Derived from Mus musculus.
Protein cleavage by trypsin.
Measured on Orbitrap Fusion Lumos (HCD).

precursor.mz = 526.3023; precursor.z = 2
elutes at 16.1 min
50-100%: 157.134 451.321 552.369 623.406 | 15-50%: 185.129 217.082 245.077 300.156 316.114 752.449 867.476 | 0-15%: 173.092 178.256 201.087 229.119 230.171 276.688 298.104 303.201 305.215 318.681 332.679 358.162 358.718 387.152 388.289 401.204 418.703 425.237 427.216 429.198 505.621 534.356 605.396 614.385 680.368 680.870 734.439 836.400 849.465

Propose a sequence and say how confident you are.
#1 ALDEATK[TMTpro]: confident, 99%

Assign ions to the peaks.
y2 = 552.369 | y1 = 451.321 | y3 = 623.406 | a2 = 157.134 | int. DE = 245.077 | b3 = 300.156 | y5 = 867.476 | b2 = 185.129 | int. DEA = 316.114 | y4 = 752.449 | int. DE-CO = 217.082 | y3-H2O = 605.396 | int. LD = 229.119 | y4-H2O = 734.439 | whole tag = 305.215 | y5-H2O = 849.465 | y5-H2O++ = 425.237 | b4 = 429.198 | int. EA = 201.087 | a4 = 401.204 | int. LDE = 358.162 | int. DEA-H2O = 298.104 | int. AT = 173.092 | y2-H2O = 534.356

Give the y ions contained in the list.
y1, y2, y3, y4 and y5.

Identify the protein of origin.
Medium-chain specific acyl-CoA dehydrogenase, mitochondrial (Acadm, P45952), residues 295 to 301.

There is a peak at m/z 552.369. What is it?
m/z 552.369 represents y2, namely the last 2 residues (TK), charge 1+.